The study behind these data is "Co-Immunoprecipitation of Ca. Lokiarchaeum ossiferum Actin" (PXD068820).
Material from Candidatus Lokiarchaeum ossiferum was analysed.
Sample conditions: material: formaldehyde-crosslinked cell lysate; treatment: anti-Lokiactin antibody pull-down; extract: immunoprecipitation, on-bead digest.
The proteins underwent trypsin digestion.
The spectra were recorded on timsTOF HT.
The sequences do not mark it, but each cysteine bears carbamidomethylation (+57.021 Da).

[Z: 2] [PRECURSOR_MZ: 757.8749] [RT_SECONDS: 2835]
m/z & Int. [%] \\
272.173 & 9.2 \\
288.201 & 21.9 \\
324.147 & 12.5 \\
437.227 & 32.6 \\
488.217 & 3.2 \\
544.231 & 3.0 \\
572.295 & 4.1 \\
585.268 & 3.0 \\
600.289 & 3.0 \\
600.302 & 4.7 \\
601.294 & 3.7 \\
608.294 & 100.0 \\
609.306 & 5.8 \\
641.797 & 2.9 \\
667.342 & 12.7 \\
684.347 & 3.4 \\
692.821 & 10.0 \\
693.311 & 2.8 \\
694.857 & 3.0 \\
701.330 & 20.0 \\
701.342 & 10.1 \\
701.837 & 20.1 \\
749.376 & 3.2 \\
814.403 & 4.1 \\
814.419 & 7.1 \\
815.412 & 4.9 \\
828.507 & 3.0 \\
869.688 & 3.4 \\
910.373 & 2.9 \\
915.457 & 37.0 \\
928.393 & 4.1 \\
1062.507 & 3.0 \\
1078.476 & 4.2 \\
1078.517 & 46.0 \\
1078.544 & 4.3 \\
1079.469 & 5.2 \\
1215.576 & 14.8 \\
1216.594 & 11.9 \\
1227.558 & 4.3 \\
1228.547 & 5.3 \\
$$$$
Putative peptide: IWHYTFYTDLR (very high)
Modified residues: none; Chemical formula: C74H99N17O18; Calculated monoisotopic mass: 1513.7354 Da; Matched intensity: 79%; Bonds covered: 7 of 10; From protein: Actin, cytoplasmic 2 (NEF87_003313, A0ABY6HUK8); Location: 88-98; Species: Candidatus Lokiarchaeum; Residues the ladder does not order: Y7-D9, L10-R11
Interpreted peaks: 288.201: y2 | 667.342: y5 | 814.403: y6 | 915.457: y7 | 1078.517: y8 | 1215.576: y9 | 608.294: y9²⁺ | 701.330: y10²⁺ | 437.227: b3 | 600.289: b4 | 701.342: b5 | 1227.558: b9 | 692.821: y10-NH3²⁺ | 272.173: a2 | 572.295: a4 | 749.376: prec-NH3²⁺ | 324.147: internal WH | 701.837: y10²⁺ M+1